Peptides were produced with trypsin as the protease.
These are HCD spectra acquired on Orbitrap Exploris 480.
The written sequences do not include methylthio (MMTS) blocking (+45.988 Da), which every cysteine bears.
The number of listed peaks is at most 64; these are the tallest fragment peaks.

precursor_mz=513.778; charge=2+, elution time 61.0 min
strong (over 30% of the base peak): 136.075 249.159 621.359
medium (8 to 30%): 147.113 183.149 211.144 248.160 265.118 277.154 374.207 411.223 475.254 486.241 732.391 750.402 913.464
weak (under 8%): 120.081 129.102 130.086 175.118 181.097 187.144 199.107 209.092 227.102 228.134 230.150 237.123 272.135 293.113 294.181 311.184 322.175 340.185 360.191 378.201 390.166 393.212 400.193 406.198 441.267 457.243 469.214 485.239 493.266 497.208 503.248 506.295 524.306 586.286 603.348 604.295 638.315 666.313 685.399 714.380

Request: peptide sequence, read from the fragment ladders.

The precursor has m/z 513.778 and charge 2+, which gives a neutral mass of 1025.541 Da.

y ladder, read from the C-terminal end, beginning with water plus a proton (19.018):
y1 147.113: +128.095 = K
y2 248.160: +101.047 = T
y3 411.223: +163.063 = Y
y4 524.306: +113.083 = L/I
y5 621.359: +97.053 = P
y6 750.402: +129.043 = E
y7 913.464: +163.062 = Y
From the final y ion to the full peptide (MH+): 113.08 = L/I

The b ions, taken from the N-terminus, build up from a proton (1.007):
b2 277.154: +276.147 = maybe L/I + Y; order not shown
b3 406.198: +129.044 = E
b4 503.248: +97.050 = P

Match = LYEPLYTK, mass (calc.) = 1025.543 Da. The masses do not tell L from I, so that choice is not read from the ladders.

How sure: 0.99
Explained peaks: 147.11 (y1), 248.16 (y2), 411.22 (y3), 524.31 (y4), 621.36 (y5), 311.18 (y5(2+)), 750.40 (y6), 913.46 (y7), 277.15 (b2), 406.20 (b3), 503.25 (b4), 129.10 (y1-H2O), 130.09 (y1-NH3), 230.15 (y2-H2O), 393.21 (y3-H2O), 506.30 (y4-H2O), 603.35 (y5-H2O), 732.39 (y6-H2O), 485.24 (b4-H2O), 249.16 (a2), 378.20 (a3), 475.25 (a4), 183.15 (PL-CO internal), 199.11 (EP-CO internal), 209.09 (EP-H2O internal), 211.14 (PL internal), 227.10 (EP internal), 237.12 (YT-CO internal), 265.12 (YT internal), 293.11 (YE internal), 322.18 (EPL-H2O internal), 340.19 (EPL internal), 374.21 (PLY internal), 390.17 (YEP internal), 136.08 (Imm-Y)